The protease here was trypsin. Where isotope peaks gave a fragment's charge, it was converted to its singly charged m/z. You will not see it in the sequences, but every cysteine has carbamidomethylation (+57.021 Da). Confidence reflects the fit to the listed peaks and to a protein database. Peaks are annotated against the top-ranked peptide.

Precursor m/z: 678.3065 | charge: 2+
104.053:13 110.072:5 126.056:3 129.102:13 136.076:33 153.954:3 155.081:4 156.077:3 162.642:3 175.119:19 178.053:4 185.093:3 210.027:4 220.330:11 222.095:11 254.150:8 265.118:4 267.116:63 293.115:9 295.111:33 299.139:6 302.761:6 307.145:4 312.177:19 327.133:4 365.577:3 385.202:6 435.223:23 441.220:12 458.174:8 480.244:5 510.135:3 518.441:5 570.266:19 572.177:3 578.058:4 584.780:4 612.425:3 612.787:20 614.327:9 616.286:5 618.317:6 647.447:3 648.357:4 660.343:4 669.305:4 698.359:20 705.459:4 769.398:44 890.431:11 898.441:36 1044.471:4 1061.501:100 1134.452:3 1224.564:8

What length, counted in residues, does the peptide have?
10 residues in total.

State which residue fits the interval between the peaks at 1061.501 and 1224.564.
Gap of 163.063 observed, consistent with residue mass 163.063 for tyrosine (Y).

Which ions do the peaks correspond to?
175.119: y1, 312.177: y2, 441.220: y3, 570.266: y4, 698.359: y5, 769.398: y6, 385.202: y6++, 898.441: y7, 1061.501: y8, 1224.564: y9, 612.787: y9++, 295.111: b2, 458.174: b3, 1044.471: y8-NH3, 267.116: a2, 669.305: precursor-H2O++, 265.118: internal-YE-CO, 293.115: internal-YE, 299.139: internal-YY-CO, 327.133: internal-YY, 104.053: imm(M), 110.072: imm(H), 136.076: imm(Y)

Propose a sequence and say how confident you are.
MYYEAKEEHR
Assignment confidence: 0.99
Competing matches: none in contention

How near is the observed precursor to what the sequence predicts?
A theoretical m/z of 678.3061 puts the error at +0.6 ppm.

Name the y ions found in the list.
y1, y2, y3, y4, y5, y6, y7, y8 and y9.